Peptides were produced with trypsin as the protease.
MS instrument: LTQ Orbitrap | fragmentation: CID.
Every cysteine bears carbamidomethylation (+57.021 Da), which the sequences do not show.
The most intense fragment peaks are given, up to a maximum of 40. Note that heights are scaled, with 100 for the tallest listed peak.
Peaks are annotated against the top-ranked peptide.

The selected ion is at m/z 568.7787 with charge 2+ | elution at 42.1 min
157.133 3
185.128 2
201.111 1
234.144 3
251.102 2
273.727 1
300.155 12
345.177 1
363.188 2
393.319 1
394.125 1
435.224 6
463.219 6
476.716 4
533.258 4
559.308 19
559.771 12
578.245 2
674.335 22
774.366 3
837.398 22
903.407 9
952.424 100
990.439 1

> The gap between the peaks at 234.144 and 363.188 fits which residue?
Gap 129.044: glutamate (E), residue mass 129.043.

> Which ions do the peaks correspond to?
y2 +SK = 234.14; y3 +E = 363.19; y5 +PV = 559.31; y6 +D = 674.34; y7 +Y = 837.40; y8 +D = 952.42; y8^2 = 476.72; y9^2 +L = 533.26; b2 +AL = 185.13; b3 +D = 300.16; b4 +Y = 463.22; b5 +D = 578.25; b7 +PV = 774.37; b8 +E = 903.41; b9 +S = 990.44; y3-H2O = 345.18; a2 = 157.13; a4 = 435.22; parent-H2O^2 = 559.77; int(DYD) = 394.13

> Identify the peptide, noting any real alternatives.
ALDYDPVESK - near certain, 99%

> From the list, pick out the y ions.
y2, y3, y5, y6, y7, y8 and y9.

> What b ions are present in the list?
b2, b3, b4, b5, b7, b8 and b9.